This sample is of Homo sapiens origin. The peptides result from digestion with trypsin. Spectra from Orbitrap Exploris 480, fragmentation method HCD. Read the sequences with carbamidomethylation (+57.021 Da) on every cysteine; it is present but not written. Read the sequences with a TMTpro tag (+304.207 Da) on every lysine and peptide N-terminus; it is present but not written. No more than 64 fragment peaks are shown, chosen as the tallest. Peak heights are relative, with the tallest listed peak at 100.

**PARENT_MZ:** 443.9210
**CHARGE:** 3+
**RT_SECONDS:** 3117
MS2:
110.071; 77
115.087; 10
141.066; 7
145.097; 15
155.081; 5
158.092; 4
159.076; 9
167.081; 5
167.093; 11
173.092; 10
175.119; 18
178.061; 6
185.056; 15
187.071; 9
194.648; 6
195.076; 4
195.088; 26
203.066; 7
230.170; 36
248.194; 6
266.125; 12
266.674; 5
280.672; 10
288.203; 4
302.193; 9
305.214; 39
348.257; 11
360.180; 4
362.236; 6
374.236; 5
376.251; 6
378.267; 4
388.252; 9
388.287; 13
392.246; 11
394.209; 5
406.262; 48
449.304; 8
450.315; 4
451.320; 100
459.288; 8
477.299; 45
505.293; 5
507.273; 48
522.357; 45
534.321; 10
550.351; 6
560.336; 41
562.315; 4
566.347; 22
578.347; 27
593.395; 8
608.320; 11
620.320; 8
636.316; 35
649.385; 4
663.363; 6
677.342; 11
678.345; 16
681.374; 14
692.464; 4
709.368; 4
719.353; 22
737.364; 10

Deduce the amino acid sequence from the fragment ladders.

With m/z 443.9210 and charge 3+, the precursor has a neutral mass of 1328.741 Da.

y series, read from the C-terminus, starting from water plus a proton (19.018):
y1 451.320: +432.302 = K(+304.21)
y2 566.347: +115.027 = D
y3 681.374: +115.027 = D
End of the y ladder to MH+: 648.37 = a gap, left open

Series: b; read from: N-terminus; start: a proton (1.007):
b1 406.262: +405.255 = T with the terminal +304.21
b2 477.299: +71.037 = A
b3 578.347: +101.048 = T
b4 649.385: +71.038 = A
Last b ion to MH+ minus water: 662.35 = a gap, left open

Match: TATADDK, calculated mass 1328.743 Da.

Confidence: very high
Peak labels: 451.320 y1 | 566.347 y2 | 681.374 y3 | 406.262 b1 | 477.299 b2 | 578.347 b3 | 649.385 b4 | 663.363 y3-H2O | 459.288 b2-H2O | 560.336 b3-H2O | 378.267 a1 | 449.304 a2 | 550.351 a3 | 305.214 intact tag